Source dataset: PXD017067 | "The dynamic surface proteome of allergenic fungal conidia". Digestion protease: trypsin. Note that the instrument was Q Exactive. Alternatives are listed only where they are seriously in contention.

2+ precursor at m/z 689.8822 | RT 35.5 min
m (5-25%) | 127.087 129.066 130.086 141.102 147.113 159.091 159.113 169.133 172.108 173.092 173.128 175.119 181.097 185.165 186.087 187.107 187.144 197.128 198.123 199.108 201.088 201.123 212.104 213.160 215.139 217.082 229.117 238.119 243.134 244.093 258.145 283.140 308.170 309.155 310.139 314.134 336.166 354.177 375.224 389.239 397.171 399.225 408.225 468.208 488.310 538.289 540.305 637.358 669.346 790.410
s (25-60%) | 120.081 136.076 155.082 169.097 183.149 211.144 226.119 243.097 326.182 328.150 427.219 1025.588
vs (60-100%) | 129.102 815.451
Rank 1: GAGPAPLPTEVLEK
Certainty: firm
Modifications: none | Molecular formula: C62H103N15O20 | Monoisotopic mass: 1377.7504 Da | Share of listed intensity explained: 47% | Cleavages seen: 8 of 13 | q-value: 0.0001 | Protein match: phosphoserine transaminase (AA0117_g4739, A0A177DCD9) | Position in protein: 11-24 | Precursor neutral mass: 1377.750 Da | Specificity: one end was not made by the enzyme
What each peak is: b2 = 129.066 | y1-H2O = 129.102 | y1-NH3 = 130.086 | y1 = 147.113 | b3 = 186.087 | int(AGP) = 226.119 | y2-H2O = 258.145 | b4 = 283.140 | int(PTE-H2O) = 310.139 | a5 = 326.182 | int(PTE) = 328.150 | b5-H2O = 336.166 | b5 = 354.177 | y3 = 389.239 | y7-H2O(2+) = 399.225 | y7(2+) = 408.225 | int(PTEV) = 427.219 | y4 = 488.310 | int(PLPTE) = 538.289 | y10-NH3(2+) = 540.305 | int(PLPTEV) = 637.358 | int(PTEVLE) = 669.346 | y7 = 815.451 | y9 = 1025.588